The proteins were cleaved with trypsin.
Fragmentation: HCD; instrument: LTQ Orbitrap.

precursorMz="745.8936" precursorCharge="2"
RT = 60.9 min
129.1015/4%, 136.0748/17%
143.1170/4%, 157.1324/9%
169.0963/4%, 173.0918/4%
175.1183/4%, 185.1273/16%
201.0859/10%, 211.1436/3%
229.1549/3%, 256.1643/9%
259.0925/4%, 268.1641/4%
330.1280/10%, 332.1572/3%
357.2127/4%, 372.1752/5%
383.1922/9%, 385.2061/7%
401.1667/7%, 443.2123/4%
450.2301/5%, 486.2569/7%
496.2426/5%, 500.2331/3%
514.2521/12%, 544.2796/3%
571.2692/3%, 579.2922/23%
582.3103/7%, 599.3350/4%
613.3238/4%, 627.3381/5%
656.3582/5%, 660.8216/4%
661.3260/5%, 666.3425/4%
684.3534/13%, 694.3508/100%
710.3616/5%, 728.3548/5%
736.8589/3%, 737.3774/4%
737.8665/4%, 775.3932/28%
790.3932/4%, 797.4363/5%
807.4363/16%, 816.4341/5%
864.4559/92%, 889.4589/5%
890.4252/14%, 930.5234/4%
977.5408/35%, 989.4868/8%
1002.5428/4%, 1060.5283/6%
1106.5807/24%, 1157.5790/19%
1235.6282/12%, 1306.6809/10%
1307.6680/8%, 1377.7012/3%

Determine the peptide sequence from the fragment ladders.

Taking the precursor at m/z 745.8936 with its charge of 2+, we get a neutral mass of 1489.773 Da.

y ions in order from the C-terminus, measured from water plus a proton (19.018):
y1 175.1183: +156.1005 = R
y(n) 496.2426: +321.1243 = a stretch that the mass alone does not identify
y(n) 694.3508: +198.1082 = a gap that fits P + T (order open)
y(n) 807.4363: +113.0855 = L/I
y(n) 864.4559: +57.0196 = G
y(n) 977.5408: +113.0849 = L/I
y(n) 1106.5807: +129.0399 = E
y(n) 1235.6282: +129.0475 = E
y(n) 1306.6809: +71.0527 = A
y(n) 1377.7012: +71.0203 = A
The whole peptide (MH+) lies 113.08 above the last y ion, matching L/I

b ions read from the N-terminal end; the starting point is a proton (1.007):
b2 185.1273: +184.1200 = a gap that fits A + L/I (order open)
b3 256.1643: +71.0370 = A
b4 385.2061: +129.0418 = E
b5 514.2521: +129.0460 = E
b6 627.3381: +113.0860 = L/I
b7 684.3534: +57.0153 = G
b8 797.4363: +113.0829 = L/I

So far the sequence reads LAAEELGL{198.1082}{321.1243}R, with masses in place of the unread parts. L = Leu or Ile.

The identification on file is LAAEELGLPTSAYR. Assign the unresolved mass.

- PT: calculated 198.100, observed 198.1082
- SAY: calculated 321.132, observed 321.1243
The whole peptide comes to 1489.778 Da, against 1489.773 measured.

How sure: 99%
Fragment annotation: 136.0748 (imm(Y)), 157.1324 (a(2)), 173.0918 (internal-AE-CO), 175.1183 (y(1)), 185.1273 (b(2)), 201.0859 (internal-AE), 211.1436 (internal-LP), 256.1643 (b(3)), 259.0925 (internal-EE), 268.1641 (internal-GLP), 330.1280 (internal-AEE), 357.2127 (a(4)), 372.1752 (internal-EEL), 385.2061 (b(4)), 401.1667 (internal-AAEE), 443.2123 (internal-AEEL), 486.2569 (a(5)), 496.2426 (y(4)), 514.2521 (b(5)), 579.2922 (y(5)-H2O), 599.3350 (a(6)), 627.3381 (b(6)), 656.3582 (a(7)), 666.3425 (b(7)-H2O), 684.3534 (b(7)), 694.3508 (y(6)), 737.3774 (parent-NH3++), 797.4363 (b(8)), 807.4363 (y(7)), 864.4559 (y(8)), 977.5408 (y(9)), 1106.5807 (y(10)), 1235.6282 (y(11)), 1306.6809 (y(12)), 1377.7012 (y(13))